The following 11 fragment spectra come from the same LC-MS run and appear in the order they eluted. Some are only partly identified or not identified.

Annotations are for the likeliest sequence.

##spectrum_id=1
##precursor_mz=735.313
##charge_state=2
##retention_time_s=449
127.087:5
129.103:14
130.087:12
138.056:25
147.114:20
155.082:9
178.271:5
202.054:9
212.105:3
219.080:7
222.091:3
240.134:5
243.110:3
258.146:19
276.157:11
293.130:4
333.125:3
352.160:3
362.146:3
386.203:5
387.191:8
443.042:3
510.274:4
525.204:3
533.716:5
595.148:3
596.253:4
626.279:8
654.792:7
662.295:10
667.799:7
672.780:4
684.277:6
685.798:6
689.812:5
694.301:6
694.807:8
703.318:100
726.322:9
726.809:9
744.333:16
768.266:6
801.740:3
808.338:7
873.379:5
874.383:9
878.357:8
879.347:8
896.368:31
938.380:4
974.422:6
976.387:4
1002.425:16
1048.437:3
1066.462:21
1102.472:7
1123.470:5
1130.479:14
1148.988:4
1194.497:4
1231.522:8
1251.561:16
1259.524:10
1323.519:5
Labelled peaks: 129.103 = y1-H2O | 130.087 = y1-NH3 | 147.114 = y1 | 155.082 = b2-CH4SO | 212.105 = b3-CH4SO | 219.080 = b2 | 243.110 = int GQG | 258.146 = y2-H2O | 276.157 = y2 | 333.125 = int M[Oxidation]GQ | 386.203 = y3-H2O | 387.191 = y3-NH3 | 626.279 = y11++ | 662.295 = y5 | 703.318 = prec-CH4SO++ | 726.322 = prec-H2O++ | 726.809 = prec-NH3++ | 744.333 = b8-CH4SO | 808.338 = b8 | 873.379 = b9-CH4SO | 878.357 = y7-H2O | 879.347 = y7-NH3 | 896.368 = y7 | 1002.425 = b10-CH4SO | 1066.462 = y9 | 1130.479 = b11-CH4SO | 1251.561 = y11 | 1259.524 = b12-CH4SO | 1323.519 = b12
Shortlist:
* AM[Oxidation]GQGLPDEEQEK with a sodium ion in place of a proton (+21.982 Da) (unlocalised)	fairly high, 90%
Taxon: Homo sapiens

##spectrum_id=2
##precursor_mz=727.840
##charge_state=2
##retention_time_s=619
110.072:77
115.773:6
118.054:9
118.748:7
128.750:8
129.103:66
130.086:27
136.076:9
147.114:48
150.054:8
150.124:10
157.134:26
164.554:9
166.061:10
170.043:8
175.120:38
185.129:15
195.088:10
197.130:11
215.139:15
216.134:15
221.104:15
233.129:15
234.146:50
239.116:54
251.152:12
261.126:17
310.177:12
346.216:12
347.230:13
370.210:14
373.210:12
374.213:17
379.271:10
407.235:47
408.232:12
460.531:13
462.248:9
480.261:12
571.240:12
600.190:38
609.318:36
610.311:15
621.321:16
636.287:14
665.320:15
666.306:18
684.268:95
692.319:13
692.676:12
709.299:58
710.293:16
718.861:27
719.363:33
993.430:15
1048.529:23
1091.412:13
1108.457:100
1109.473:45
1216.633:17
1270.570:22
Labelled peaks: 129.103 = y1-H2O | 130.086 = y1-NH3 | 147.114 = y1 | 157.134 = a2 | 185.129 = b2 | 216.134 = y2-H2O | 234.146 = y2 | 347.230 = y3 | 692.319 = y14++ | 993.430 = b11 | 1108.457 = b12 | 1270.570 = y13
Shortlist:
* AINGPTSASGDDISK with a sodium ion in place of a proton (+21.982 Da) (unlocalised)	low, 40%

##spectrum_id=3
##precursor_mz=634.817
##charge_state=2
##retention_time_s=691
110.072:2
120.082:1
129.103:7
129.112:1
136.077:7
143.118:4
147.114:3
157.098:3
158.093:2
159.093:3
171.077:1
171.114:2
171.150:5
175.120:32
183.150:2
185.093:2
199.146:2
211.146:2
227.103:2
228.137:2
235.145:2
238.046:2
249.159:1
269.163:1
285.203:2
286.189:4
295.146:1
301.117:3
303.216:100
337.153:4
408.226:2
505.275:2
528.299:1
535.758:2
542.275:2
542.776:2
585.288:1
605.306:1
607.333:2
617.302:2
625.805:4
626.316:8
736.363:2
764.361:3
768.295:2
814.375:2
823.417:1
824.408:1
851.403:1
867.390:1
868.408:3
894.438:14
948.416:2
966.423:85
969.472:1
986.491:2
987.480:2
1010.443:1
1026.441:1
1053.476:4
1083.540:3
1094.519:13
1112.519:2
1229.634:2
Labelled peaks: 158.093 = y1-NH3 | 159.093 = imm(W) | 171.150 = a2 | 175.120 = y1 | 199.146 = b2 | 285.203 = y2-H2O | 286.189 = y2-NH3 | 303.216 = y2 | 505.275 = y4 | 535.758 = y8++ | 585.288 = y9++ | 617.302 = b5-H2O | 625.805 = prec-H2O++ | 626.316 = prec-NH3++ | 764.361 = b6 | 851.403 = b7 | 867.390 = y7-NH3 | 948.416 = b8-H2O | 966.423 = b8 | 1053.476 = y8-NH3 | 1094.519 = b9
Shortlist:
* VVWVEESDKR + a sodium ion in place of a proton (+21.982 Da) (site open)	fairly high, 90%
Taxon: Homo sapiens

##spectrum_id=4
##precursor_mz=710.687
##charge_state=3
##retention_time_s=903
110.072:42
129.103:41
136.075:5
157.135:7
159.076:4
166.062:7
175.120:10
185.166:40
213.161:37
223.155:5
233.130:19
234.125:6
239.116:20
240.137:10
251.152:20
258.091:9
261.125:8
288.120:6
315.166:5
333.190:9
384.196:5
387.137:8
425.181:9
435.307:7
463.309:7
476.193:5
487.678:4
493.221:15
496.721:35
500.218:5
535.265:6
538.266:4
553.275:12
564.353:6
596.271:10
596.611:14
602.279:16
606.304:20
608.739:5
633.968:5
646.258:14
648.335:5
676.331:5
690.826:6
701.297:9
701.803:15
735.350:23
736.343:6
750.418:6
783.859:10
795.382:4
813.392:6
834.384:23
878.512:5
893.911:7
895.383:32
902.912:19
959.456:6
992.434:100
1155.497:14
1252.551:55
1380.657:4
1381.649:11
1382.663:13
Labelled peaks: 110.072 = imm(H) | 136.075 = imm(Y) | 159.076 = int TG | 175.120 = y1 | 185.166 = a2 | 213.161 = b2 | 223.155 = int IH-CO | 233.130 = int PY-CO | 239.116 = int HT | 251.152 = int IH | 258.091 = int PC[Carbamidomethyl] | 261.125 = int PY | 288.120 = int TGE | 315.166 = int GEK | 333.190 = y3 | 387.137 = int PC[Carbamidomethyl]E | 425.181 = int HTGE | 435.307 = a4 | 463.309 = b4 | 476.193 = y4-NH3 | 493.221 = y4 | 496.721 = y8++ | 500.218 = int PC[Carbamidomethyl]EI | 564.353 = b5 | 602.279 = y15+++ | 606.304 = y5 | 690.826 = y11++ | 735.350 = y6 | 750.418 = b7 | 783.859 = y13++ | 834.384 = y14++ | 878.512 = b8 | 893.911 = y15-H2O++ | 895.383 = y7 | 902.912 = y15++ | 959.456 = y16++ | 992.434 = y8 | 1155.497 = y9 | 1252.551 = y10 | 1380.657 = y11
Shortlist:
* VLIHTGEKPYPC[Carbamidomethyl]EIC[Carbamidomethyl]GTR	high, 99%
Taxon: Homo sapiens | Termini: one end was not made by the enzyme

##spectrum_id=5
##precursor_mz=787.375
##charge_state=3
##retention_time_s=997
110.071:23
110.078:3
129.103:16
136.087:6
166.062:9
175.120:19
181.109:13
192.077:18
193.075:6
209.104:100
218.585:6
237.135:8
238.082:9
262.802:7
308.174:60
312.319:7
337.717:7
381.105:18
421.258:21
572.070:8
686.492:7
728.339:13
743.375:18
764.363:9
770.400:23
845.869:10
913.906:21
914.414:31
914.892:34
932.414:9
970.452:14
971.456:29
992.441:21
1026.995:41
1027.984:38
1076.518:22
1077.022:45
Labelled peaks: 110.071 = imm(H) | 175.120 = y1 | 181.109 = a2 | 209.104 = b2 | 237.135 = int HV | 308.174 = b3 | 421.258 = b4 | 913.906 = y15++ | 914.414 = y15++ iso1 | 970.452 = y16++ | 992.441 = y8 | 1026.995 = y17++ | 1076.518 = y18++ | 1077.022 = y18++ iso1
Shortlist:
* AHVLIHTGEKPYPC[Carbamidomethyl]EIC[Carbamidomethyl]GTR + a sodium ion in place of a proton (+21.982 Da) (site open)	low, 40%

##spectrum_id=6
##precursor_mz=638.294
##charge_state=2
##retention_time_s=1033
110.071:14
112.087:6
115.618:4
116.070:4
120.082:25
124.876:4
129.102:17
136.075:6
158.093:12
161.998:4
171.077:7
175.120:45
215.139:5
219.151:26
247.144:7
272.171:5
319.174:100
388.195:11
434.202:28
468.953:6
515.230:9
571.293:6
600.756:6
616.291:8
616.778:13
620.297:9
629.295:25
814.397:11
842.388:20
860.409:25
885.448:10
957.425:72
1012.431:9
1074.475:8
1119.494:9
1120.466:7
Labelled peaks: none made
Shortlist: unknown

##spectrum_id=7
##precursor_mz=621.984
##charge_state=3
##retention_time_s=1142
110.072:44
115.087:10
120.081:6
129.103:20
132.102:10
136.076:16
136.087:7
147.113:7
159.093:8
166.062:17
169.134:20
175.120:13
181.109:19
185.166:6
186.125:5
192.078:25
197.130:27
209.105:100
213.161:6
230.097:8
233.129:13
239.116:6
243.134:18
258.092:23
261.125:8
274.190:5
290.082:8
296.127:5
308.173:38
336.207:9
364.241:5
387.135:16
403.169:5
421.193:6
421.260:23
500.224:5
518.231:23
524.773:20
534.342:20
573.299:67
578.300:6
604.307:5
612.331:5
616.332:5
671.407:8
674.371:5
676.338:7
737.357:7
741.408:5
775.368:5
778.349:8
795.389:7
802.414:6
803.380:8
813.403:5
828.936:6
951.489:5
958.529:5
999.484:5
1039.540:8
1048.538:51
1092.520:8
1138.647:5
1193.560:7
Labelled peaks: 110.072 = imm(H) | 132.102 = y1 | 136.076 = imm(Y) | 181.109 = a2 | 185.166 = int VL-CO | 209.105 = b2 | 213.161 = int VL | 230.097 = int PC[Carbamidomethyl]-CO | 233.129 = int PY-CO | 239.116 = int HT | 243.134 = y2-H2O | 258.092 = int PC[Carbamidomethyl] | 261.125 = int PY | 290.082 = int C[Carbamidomethyl]E | 308.173 = b3 | 336.207 = b6++ | 387.135 = int PC[Carbamidomethyl]E | 403.169 = y3-H2O | 421.260 = b4 | 500.224 = y4-H2O | 518.231 = y4 | 534.342 = b5 | 671.407 = b6 | 778.349 = y6 | 802.414 = b14++ | 958.529 = b9 | 1092.520 = y9 | 1193.560 = y10
Shortlist:
* AHVLIHTGEKPYPC[Carbamidomethyl]EI	high, 99%
Taxon: Homo sapiens | Termini: one end was not made by the enzyme

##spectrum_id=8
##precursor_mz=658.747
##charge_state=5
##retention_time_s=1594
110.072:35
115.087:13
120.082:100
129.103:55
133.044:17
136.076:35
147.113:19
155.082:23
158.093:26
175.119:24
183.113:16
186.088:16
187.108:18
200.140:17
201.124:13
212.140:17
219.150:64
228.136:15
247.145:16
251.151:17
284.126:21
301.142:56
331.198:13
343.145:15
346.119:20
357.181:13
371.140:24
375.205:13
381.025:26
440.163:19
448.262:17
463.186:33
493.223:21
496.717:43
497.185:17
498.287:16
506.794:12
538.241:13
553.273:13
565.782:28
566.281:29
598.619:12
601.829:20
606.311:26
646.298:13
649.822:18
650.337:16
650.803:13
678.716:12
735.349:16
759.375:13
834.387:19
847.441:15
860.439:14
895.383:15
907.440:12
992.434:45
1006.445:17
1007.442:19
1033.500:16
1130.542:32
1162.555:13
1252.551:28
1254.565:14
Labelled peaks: 110.072 = imm(H) | 120.082 = imm(F) | 133.044 = imm(C(cam)) | 136.076 = imm(Y) | 158.093 = y1-NH3 | 175.119 = y1 | 219.150 = a2 | 247.145 = b2 | 375.205 = b3 | 493.223 = y4 | 496.717 = y8++ | 606.311 = y5 | 735.349 = y6 | 834.387 = y14++ | 895.383 = y7 | 992.434 = y8 | 1252.551 = y10
Shortlist:
* FVQVAHLRAHVLIHTGEKPYPC[Carbamidomethyl]EIC[Carbamidomethyl]GTR isolated at M+1	fairly high, 90%
Taxon: Homo sapiens

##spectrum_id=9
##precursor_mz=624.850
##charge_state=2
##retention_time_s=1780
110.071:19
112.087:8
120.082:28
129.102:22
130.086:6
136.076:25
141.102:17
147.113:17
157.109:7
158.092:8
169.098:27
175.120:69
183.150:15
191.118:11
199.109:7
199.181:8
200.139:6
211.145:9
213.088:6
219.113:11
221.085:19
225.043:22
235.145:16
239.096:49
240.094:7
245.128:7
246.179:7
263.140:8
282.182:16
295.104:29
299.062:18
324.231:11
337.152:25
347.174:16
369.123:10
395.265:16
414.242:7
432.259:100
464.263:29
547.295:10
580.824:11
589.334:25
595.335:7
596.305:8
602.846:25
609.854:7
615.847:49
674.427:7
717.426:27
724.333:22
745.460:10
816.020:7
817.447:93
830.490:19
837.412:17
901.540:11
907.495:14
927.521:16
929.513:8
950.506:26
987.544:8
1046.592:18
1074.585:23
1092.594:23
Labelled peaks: 112.087 = imm(R-NH3) | 141.102 = a2 | 157.109 = y1-H2O | 158.092 = y1-NH3 | 169.098 = b2 | 175.120 = y1 | 183.150 = int PI-CO | 211.145 = int PI | 245.128 = y2-NH3 | 282.182 = b3 | 324.231 = int PIL | 395.265 = b4 | 432.259 = y4 | 580.824 = y11-NH3++ | 589.334 = y11++ | 615.847 = prec-H2O++ | 724.333 = y7-NH3 | 817.447 = b8 | 837.412 = y8-NH3 | 1046.592 = a11 | 1074.585 = b11
Shortlist:
* APILIATDVASR plus a sodium ion in place of a proton (+21.982 Da), site not determined	fairly high, 90%

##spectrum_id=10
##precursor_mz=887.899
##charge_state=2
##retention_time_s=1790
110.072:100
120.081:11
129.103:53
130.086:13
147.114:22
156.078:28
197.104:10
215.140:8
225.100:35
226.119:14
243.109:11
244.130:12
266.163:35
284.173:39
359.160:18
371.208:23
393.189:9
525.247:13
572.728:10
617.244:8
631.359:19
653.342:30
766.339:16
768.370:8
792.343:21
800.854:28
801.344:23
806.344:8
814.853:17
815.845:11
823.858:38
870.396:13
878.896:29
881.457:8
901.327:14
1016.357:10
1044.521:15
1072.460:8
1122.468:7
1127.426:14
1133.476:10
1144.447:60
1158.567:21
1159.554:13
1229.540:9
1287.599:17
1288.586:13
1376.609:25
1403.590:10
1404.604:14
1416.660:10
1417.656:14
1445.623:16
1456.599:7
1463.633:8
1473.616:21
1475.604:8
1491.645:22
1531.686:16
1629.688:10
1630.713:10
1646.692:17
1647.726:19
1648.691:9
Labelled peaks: 110.072 = imm(H) | 120.081 = imm(F) | 129.103 = y1-H2O | 130.086 = y1-NH3 | 147.114 = y1 | 197.104 = int SH-CO | 225.100 = int SH | 226.119 = b2-H2O | 244.130 = b2 | 266.163 = y2-H2O | 284.173 = y2 | 359.160 = b3 | 371.208 = y3 | 572.728 = b9++ | 617.244 = b5 | 631.359 = y5 | 766.339 = y12++ | 768.370 = y6 | 806.344 = b13-NH3++ | 814.853 = b13++ | 823.858 = y13++ | 878.896 = prec-H2O++ | 881.457 = y7 | 1044.521 = y8 | 1127.426 = b9-NH3 | 1144.447 = b9 | 1158.567 = y9 | 1287.599 = y10 | 1376.609 = a11 | 1404.604 = b11 | 1416.660 = y11 | 1417.656 = y11 iso1 | 1463.633 = a12 | 1473.616 = b12-H2O | 1491.645 = b12 | 1531.686 = y12 | 1629.688 = y13-NH3 | 1646.692 = y13
Shortlist:
* KDDEENYLDLFSHK and a sodium ion in place of a proton (+21.982 Da), position not fixed by the fragments	fairly high, 90%
Taxon: Homo sapiens

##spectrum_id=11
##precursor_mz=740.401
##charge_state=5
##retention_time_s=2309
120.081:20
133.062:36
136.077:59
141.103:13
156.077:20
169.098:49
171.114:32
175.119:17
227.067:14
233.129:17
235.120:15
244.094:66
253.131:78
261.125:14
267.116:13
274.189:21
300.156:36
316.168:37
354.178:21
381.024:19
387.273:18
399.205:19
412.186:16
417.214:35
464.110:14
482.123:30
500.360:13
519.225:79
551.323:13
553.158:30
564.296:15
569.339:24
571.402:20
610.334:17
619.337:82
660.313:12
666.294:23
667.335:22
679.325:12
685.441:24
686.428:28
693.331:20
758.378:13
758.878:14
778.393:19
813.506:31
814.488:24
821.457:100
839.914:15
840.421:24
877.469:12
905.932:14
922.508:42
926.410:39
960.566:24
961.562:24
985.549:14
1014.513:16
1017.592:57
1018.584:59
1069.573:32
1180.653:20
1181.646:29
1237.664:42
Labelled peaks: none made
Shortlist: unknown

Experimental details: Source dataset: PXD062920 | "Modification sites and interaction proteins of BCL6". The analysed material came from Homo sapiens. The study maps post-translational modification sites of the transcriptional repressor BCL6 and identifies its interacting proteins. BCL6 immunocomplexes were separated by gel, and the BCL6 band was excised and analysed by mass spectrometry. Experimental condition: material: BCL6 immunocomplex gel band; extract: BCL6 immunoprecipitation, in-gel trypsin digest; treatment: bait: BCL6. The protein sample was treated with trypsin for digestion. Instrument used: Orbitrap Fusion Lumos. Fragmentation used: HCD.